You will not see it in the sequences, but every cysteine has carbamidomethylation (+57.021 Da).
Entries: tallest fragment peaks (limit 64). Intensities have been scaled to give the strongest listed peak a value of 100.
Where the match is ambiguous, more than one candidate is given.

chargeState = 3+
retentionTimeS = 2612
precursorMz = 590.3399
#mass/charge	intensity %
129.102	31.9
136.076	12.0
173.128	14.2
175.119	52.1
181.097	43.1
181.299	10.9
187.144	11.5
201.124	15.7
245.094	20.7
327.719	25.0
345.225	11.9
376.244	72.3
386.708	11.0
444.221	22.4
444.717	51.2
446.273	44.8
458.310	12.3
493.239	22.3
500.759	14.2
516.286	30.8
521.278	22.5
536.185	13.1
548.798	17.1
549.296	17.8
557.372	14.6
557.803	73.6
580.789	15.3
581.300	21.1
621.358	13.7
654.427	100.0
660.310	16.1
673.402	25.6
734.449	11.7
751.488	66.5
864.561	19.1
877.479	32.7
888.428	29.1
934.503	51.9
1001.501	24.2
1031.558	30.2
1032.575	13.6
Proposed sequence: QPGKEHLDLPPVVLAR
How sure: 0.90
Modified residues: none; Monoisotopic mass: 1767.9996 Da; Precursor error: -0.9 ppm; Explained intensity: 48%; Bonds covered: 6 of 15; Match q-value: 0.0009; Species: Aspergillus brasiliensis; Precursor neutral mass: 1767.998 Da
Identified fragments: {"y6": 654.427, "y7 2+": 376.244, "y7": 751.488, "y1": 175.119, "b8-NH3 2+": 444.717, "b8-NH3": 888.428, "y6 2+": 327.719, "b9-NH3": 1001.501, "b8-H2O 2+": 444.221, "y8": 864.561, "b10-H2O 2+": 549.296, "b6-NH3": 660.310, "y5": 557.372, "b9-H2O 2+": 500.759, "y4": 458.310, "y7-NH3": 734.449, "b7-H2O 2+": 386.708}

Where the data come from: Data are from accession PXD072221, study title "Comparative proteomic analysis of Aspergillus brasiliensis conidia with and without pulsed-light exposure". Material from Aspergillus brasiliensis CBS 101740 was analysed. The sample: strain: CBS 101740; material: conidia; treatment: pulsed light; dose: 1.24 J/cm2. Proteolytic enzyme: trypsin. The instrument in this experiment was Q Exactive HF.